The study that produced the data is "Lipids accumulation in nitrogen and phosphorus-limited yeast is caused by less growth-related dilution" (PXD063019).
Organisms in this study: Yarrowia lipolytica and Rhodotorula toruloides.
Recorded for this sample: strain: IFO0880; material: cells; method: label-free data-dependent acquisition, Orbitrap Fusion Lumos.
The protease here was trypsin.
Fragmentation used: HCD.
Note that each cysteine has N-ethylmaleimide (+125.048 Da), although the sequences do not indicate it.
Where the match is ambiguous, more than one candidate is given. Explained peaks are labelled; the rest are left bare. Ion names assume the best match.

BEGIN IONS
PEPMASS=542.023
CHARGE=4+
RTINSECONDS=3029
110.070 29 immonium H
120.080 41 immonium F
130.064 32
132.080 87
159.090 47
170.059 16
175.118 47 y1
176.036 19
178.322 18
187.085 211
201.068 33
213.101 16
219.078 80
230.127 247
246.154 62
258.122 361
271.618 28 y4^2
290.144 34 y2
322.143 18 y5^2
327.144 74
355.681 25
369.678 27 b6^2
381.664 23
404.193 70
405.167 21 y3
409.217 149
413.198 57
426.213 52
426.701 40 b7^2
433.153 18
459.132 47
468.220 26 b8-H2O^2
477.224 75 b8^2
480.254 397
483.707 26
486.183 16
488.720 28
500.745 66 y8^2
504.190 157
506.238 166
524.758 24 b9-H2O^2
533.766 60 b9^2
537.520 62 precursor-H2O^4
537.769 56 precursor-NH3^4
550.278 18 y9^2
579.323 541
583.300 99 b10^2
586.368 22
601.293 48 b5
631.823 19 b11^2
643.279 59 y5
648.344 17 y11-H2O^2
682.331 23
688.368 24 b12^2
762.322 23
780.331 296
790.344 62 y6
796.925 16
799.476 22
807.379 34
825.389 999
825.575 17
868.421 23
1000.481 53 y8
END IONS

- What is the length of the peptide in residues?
  The peptide has 18 residues.

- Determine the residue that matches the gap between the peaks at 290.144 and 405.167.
  gap=115.023; residue=aspartate (D); residue mass=115.027

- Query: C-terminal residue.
  Arginine (R).

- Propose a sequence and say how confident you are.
  RLSEDHNTIVPIFTHDDR, confident, 99%

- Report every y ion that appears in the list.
  y1, y2, y3, y4, y5, y6, y8 and y9.

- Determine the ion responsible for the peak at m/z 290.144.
  The signal at m/z 290.144 is annotated y2: the last 2 residues (DR), charge 1+.

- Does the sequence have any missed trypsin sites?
  1, on the C-terminal side of R1.

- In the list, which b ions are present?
  b5, b6, b7, b8, b9, b10, b11 and b12.